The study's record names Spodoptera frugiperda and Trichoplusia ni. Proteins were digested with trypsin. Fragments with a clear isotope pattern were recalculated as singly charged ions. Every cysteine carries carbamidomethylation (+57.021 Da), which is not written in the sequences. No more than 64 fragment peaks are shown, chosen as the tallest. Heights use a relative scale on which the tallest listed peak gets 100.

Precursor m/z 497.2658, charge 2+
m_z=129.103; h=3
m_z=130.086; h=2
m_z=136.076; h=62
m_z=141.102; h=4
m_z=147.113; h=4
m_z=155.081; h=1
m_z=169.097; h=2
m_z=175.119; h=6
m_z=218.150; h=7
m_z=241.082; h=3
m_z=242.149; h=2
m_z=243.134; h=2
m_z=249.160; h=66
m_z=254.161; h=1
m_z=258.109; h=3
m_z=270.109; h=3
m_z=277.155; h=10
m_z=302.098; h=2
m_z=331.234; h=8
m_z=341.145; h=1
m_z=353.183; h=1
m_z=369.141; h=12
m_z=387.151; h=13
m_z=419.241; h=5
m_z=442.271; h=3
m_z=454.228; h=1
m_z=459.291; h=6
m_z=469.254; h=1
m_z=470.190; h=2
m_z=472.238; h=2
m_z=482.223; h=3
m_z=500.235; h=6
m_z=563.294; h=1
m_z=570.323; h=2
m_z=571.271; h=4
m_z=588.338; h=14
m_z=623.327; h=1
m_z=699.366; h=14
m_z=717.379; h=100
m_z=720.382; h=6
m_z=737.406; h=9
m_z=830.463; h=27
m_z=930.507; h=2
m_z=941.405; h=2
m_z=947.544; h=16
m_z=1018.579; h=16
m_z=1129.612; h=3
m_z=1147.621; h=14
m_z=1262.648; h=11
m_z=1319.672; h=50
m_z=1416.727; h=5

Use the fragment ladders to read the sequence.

A neutral mass of 992.517 Da follows from the precursor at m/z 497.2658 with charge 2+.

y series | from C-terminus | start H2O + H+ (19.018):
y1 147.113: +128.095 = K
y2 218.150: +71.037 = A
y3 331.234: +113.084 = L/I
y4 459.291: +128.057 = Q
y5 588.338: +129.047 = E
y6 717.379: +129.041 = E
y7 830.463: +113.084 = L/I
Difference between MH+ and the last y ion: 163.06 = Y

Calculated mass 992.518 Da; matched peptide YIEEQLAK. The mass differences alone cannot distinguish L from I.

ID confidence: 99%
Peak assignments: 129.103 (y1-H2O+) | 130.086 (y1-NH3+) | 136.076 (imm. Y) | 147.113 (y1+) | 218.150 (y2+) | 242.149 (int QL) | 243.134 (int IE) | 249.160 (a2+) | 258.109 (int EQ) | 277.155 (b2+) | 331.234 (y3+) | 369.141 (int EEQ-H2O) | 387.151 (int EEQ) | 442.271 (y4-NH3+) | 459.291 (y4+) | 500.235 (int IEEQ) | 570.323 (y5-H2O+) | 588.338 (y5+) | 699.366 (y6-H2O+) | 717.379 (y6+) | 830.463 (y7+)